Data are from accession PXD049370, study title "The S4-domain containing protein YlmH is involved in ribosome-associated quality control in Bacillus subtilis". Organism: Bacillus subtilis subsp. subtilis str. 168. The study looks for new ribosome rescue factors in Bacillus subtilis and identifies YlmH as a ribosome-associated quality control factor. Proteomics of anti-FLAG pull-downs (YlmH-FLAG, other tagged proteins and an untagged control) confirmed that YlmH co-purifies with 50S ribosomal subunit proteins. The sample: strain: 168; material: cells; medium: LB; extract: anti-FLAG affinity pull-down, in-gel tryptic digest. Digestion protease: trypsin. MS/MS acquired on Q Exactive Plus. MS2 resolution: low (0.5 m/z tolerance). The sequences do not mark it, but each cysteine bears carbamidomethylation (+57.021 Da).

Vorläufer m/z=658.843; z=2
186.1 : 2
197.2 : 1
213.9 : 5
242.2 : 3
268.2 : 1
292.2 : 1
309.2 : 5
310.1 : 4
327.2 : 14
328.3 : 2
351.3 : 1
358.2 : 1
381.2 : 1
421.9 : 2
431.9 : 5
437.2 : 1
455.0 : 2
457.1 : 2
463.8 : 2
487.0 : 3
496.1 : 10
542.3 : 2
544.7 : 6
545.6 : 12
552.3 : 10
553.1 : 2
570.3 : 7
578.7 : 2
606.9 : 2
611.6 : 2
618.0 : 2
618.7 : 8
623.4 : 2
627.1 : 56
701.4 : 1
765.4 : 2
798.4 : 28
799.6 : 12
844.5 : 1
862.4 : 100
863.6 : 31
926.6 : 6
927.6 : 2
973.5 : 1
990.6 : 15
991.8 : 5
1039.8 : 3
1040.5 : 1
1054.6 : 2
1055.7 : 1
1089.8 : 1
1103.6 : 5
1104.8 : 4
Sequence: NVLKPWM[Oxidation]QER
Posterior probability: 0.98
Monoisotopic mass: 1315.6707 Da | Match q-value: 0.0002 | Protein: Uncharacterized protein YtfP (ytfP, Q795R8) | Taxon: Bacillus subtilis
Peaks accounted for: b3-H2O at 309.2 | b3 at 327.2 | y6++ at 431.9 | y7++ at 496.1 | b5 or y8++ at 552.3 | y6 at 862.4 | y6 isotope at 863.6 | y7 at 990.6 | y7 isotope at 991.8 | y8 at 1103.6 | y8 isotope at 1104.8